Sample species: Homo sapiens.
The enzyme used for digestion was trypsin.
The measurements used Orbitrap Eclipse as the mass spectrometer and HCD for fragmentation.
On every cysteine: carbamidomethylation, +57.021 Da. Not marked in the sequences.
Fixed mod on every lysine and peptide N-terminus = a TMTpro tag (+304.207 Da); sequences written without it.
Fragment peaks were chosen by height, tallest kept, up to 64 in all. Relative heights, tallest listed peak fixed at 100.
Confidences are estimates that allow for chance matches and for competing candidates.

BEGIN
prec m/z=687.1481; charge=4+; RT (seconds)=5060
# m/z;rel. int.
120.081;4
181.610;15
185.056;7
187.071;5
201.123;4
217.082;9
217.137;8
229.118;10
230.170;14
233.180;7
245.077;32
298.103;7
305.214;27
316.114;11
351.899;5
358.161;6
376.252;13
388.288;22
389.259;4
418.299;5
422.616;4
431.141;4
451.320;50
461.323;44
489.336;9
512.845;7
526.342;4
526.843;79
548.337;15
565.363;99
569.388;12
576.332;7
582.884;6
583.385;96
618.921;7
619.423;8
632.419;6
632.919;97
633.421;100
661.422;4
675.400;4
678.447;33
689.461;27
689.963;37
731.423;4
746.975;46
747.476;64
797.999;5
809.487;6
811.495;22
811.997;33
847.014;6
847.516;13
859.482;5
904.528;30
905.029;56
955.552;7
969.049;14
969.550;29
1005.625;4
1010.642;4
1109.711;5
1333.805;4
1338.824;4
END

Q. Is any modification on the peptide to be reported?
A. Negative.

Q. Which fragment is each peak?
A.
451.32 → y(1) +K
565.36 → y(2) +N
678.45 → y(3) +L
809.49 → y(4) +M
376.25 → b(1) +A
489.34 → b(2) +I
461.32 → b(3)++ +K
526.84 → b(4)++ +M
583.39 → b(5)++ +L
632.92 → b(6)++ +V
689.46 → b(7)++ +L
746.98 → b(8)++ +D
811.50 → b(9)++ +E
847.01 → b(10)++ +A
904.53 → b(11)++ +D
969.05 → b(12)++ +E
548.34 → y(2)-NH3
661.42 → y(3)-NH3
187.07 → internal-AD
201.12 → internal-LD-CO
217.08 → internal-DE-CO
229.12 → internal-LD
245.08 → internal-DE
298.10 → internal-DEA-H2O
316.11 → internal-DEA
358.16 → internal-LDE
431.14 → internal-DEAD
305.21 → intact tag
633.42 → b(6)++ isotope
689.96 → b(7)++ isotope
747.48 → b(8)++ isotope
812.00 → b(9)++ isotope
905.03 → b(11)++ isotope
969.55 → b(12)++ isotope

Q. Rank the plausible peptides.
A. AIKMLVLDEADEMLNK 99%